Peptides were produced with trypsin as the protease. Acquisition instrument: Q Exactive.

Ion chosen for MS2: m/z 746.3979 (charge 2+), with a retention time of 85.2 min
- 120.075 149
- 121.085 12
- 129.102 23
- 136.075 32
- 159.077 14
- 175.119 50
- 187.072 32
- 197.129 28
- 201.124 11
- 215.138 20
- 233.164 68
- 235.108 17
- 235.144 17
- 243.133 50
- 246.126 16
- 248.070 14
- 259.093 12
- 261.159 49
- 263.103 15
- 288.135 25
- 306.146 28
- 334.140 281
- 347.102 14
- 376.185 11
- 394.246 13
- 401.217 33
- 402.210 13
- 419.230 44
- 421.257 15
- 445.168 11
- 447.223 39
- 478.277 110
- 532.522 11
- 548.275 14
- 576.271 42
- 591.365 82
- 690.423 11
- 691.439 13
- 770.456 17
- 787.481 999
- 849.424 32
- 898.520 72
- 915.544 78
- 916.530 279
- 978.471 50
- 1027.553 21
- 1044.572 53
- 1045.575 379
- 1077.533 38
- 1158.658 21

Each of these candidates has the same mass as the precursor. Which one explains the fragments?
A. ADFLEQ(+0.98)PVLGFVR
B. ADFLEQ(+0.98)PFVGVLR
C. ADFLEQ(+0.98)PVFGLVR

A, peptide ADFLEQ(+0.98)PVLGFVR. Counting the matched b and y ions gives 14 for A, 11 for B and 12 for C.

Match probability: 0.99
Assignments:
a2	159.077
y1	175.119
b2	187.072
internal PV	197.129
internal LE-CO	215.138
internal FL-CO	233.164
internal DF-CO	235.108
internal LE	243.133
internal EQ(+0.98)	259.093
internal FL	261.159
internal DF	263.103
a3	306.146
b3	334.140
internal DFL	376.185
y7++	394.246
a4	419.230
y3	421.257
b4	447.223
y4	478.277
a5	548.275
b5	576.271
y5	591.365
y6	690.423
y7-NH3	770.456
y7	787.481
y8	916.530
y9-H2O	1027.553
y9	1045.575
y10	1158.658